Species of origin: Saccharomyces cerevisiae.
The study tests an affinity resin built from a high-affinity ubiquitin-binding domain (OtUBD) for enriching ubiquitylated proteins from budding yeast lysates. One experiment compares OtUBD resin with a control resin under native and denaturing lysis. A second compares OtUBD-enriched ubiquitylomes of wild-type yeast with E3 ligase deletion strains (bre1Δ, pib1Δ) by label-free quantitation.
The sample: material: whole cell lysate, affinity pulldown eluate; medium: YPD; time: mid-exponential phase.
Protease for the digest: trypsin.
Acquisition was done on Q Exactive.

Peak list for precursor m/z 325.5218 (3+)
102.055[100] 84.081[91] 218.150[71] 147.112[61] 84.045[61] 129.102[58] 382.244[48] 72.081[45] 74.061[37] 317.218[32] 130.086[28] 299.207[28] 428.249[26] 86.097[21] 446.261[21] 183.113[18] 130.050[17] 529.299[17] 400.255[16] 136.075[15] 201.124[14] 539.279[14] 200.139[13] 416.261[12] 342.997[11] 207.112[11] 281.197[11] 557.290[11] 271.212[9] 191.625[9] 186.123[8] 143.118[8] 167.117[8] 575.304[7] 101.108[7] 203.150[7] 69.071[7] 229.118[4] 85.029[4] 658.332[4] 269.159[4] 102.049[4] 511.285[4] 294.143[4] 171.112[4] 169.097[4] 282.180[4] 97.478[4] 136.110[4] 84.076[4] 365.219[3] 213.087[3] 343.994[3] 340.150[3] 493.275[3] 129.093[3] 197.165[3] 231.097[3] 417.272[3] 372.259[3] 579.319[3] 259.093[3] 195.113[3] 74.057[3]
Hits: {"KGITEEVAK": "confident, 99%"}
Modified residues: none
Formula: C42H75N11O15
Monoisotopic mass: 973.5444 Da
Share of listed intensity explained: 83%
Bonds covered: 7 of 8
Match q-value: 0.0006
Neutral mass: 973.544 Da
Annotated peaks: 72.081 = immonium V, 74.061 = y1 2+, 84.045 = immonium E-H2O, 84.081 = immonium K-NH3, 86.097 = immonium L/I, 101.108 = a1, 102.055 = immonium E, 129.102 = y1-H2O, 130.086 = y1-NH3, 143.118 = int. GI-CO, 147.112 = y1, 169.097 = b2-NH3, 171.112 = int. GI, 186.123 = b2, 191.625 = b4-H2O 2+, 200.139 = y2-H2O, 201.124 = y2-NH3, 213.087 = int. TE-H2O, 218.150 = y2, 229.118 = int. EV, 231.097 = int. TE, 259.093 = int. EE, 271.212 = a3, 281.197 = b3-H2O, 282.180 = b3-NH3, 299.207 = b3, 317.218 = y3, 372.259 = a4, 382.244 = b4-H2O, 400.255 = b4, 428.249 = y4-H2O, 446.261 = y4, 511.285 = b5-H2O, 529.299 = b5, 557.290 = y5-H2O, 575.304 = y5